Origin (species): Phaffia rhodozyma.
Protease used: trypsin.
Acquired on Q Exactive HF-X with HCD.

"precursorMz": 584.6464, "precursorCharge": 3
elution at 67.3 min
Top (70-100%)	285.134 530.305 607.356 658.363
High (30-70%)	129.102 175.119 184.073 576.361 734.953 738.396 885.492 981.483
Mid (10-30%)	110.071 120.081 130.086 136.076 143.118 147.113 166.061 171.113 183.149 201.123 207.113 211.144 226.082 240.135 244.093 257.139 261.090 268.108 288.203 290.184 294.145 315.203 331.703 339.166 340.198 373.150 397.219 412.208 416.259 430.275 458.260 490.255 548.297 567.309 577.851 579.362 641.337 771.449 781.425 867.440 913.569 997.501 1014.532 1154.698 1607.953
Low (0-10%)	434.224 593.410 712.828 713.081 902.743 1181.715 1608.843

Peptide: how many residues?
14 residues in total.

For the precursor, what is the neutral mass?
Result 1750.917 Da; calc: (m/z − 1.00728) × 3.

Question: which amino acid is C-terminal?
The residue is arginine (R).

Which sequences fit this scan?
1) PK[+114.0429]GPLMENLQNQLR | 99%

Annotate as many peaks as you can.
y1 = 175.119 | int(PL-CO) = 183.149 | int(PL) = 211.144 | int(EN-H2O) = 226.082 | int(EN) = 244.093 | y4-NH3++ = 257.139 | int(ME) = 261.090 | y2 = 288.203 | b2 = 340.198 | b3 = 397.219 | y3 = 416.259 | b7++ = 434.224 | y4 = 530.305 | a5 = 579.362 | b5 = 607.356 | y5-NH3 = 641.337 | y5 = 658.363 | b6 = 738.396 | y6 = 771.449 | b7 = 867.440 | y7 = 885.492 | b8 = 981.483 | y8-NH3 = 997.501 | y8 = 1014.532

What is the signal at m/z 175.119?
The ion y1 gives the peak at m/z 175.119; it corresponds to the last residue (R), charge 1+.

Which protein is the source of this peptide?
60s ribosomal protein l10 (A0A0F7SYR7), residues 202 to 215.

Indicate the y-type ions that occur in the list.
y1, y2, y3, y4, y5, y6, y7 and y8.